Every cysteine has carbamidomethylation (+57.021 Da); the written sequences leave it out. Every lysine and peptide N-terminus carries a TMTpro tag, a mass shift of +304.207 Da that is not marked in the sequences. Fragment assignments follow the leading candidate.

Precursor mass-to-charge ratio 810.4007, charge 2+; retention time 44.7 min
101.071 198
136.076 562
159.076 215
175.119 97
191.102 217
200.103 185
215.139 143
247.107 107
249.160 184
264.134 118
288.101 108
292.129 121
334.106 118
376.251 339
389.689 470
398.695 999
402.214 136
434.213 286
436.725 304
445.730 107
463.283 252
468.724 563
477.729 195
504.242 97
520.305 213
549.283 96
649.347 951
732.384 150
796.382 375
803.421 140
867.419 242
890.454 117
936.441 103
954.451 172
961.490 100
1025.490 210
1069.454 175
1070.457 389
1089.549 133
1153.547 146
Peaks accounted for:
m/z 191.102: y2
m/z 376.251: b1
m/z 463.283: b2
m/z 520.305: b3
m/z 649.347: b4
m/z 796.382: b5
m/z 867.419: b6
m/z 954.451: b7
m/z 1025.490: b8
m/z 1153.547: b9
m/z 732.384: b5-CH4SO
m/z 803.421: b6-CH4SO
m/z 890.454: b7-CH4SO
m/z 936.441: b7-H2O
m/z 961.490: b8-CH4SO
m/z 1089.549: b9-CH4SO
m/z 334.106: int. GEM[Oxidation]
m/z 101.071: imm Q
m/z 136.076: imm Y
Ranking:
- ASGEM[Oxidation]ASAQYITA (confidence 0.99)
Calculated mass: 1618.7833 Da
Bonds covered: 10 of 12
Species: Homo sapiens
Neutral mass: 1618.787 Da
Order not fixed by the main ion series: Y10-I11, T12-A13

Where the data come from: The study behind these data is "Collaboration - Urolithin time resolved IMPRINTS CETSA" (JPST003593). The sample under study is from Homo sapiens. The proteins were cleaved with trypsin. The peptide ions were fragmented by HCD; the mass spectrometer was Q Exactive.